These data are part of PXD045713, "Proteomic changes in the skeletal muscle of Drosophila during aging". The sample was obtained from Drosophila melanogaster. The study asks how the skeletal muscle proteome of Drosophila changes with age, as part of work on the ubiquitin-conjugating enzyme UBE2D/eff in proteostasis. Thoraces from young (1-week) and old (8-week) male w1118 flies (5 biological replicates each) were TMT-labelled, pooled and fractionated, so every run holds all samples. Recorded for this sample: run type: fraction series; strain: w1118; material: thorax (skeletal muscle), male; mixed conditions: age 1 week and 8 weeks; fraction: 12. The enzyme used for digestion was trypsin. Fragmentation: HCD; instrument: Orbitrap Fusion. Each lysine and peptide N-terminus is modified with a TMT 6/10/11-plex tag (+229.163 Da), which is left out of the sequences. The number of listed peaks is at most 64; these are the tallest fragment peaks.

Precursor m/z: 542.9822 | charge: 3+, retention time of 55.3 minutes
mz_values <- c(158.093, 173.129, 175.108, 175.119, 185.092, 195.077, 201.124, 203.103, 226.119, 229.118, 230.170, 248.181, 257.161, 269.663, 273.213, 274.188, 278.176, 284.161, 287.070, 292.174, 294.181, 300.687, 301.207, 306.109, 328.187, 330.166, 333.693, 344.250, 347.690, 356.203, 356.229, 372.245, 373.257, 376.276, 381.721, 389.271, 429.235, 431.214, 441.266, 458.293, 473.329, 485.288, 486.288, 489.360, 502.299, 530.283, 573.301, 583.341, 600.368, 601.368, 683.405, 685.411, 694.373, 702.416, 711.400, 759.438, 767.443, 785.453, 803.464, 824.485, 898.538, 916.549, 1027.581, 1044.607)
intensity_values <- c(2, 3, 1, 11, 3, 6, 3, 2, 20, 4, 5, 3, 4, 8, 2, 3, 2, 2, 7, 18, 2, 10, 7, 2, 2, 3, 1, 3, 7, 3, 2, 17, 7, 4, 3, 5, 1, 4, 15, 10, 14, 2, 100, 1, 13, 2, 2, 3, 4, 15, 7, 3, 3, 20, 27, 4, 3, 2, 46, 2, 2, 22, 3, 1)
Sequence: AANPQITTVEVVR (prob. 99%)
Modified residues: only the fixed ones; Elemental formula: C68[13C]4H124N19[15N]O22; Calculated mass: 1625.9304 Da; Mass error: -3.4 ppm; Intensity explained: 74%; Cleavages seen: 12 of 12; Source protein: Mitochondrial transcription factor A, isoform B (TFAM, Q86BR8); Position in protein: 98-110; Neutral mass: 1625.925 Da
Interpreted peaks: {"y1 +R": 175.119, "y2 +V": 274.188, "y3 +V": 373.257, "y4 +E": 502.299, "y5 +V": 601.368, "y6 +T": 702.416, "y7 +T": 803.464, "y8 +I": 916.549, "y9 +Q": 1044.607, "b1 +A": 301.207, "b2 +A": 372.245, "b3 +N": 486.288, "b4 +P": 583.341, "b5 +Q": 711.400, "b6 +I": 824.485, "y1-NH3": 158.093, "y2-NH3": 257.161, "y3-NH3": 356.229, "y7-H2O": 785.453, "y8-H2O": 898.538, "y9-NH3": 1027.581, "b5-NH3": 694.373, "a1": 273.213, "a2": 344.250, "a3": 458.293, "a5": 683.405, "int TV-CO": 173.129, "int TT-CO": 175.108, "int TT-H2O": 185.092, "int TV": 201.124, "int TT": 203.103, "int PQ": 226.119, "int VE": 229.118, "int VEV": 328.187, "int TVE": 330.166, "int TVEV": 429.235, "int TTVE": 431.214, "whole tag": 230.170}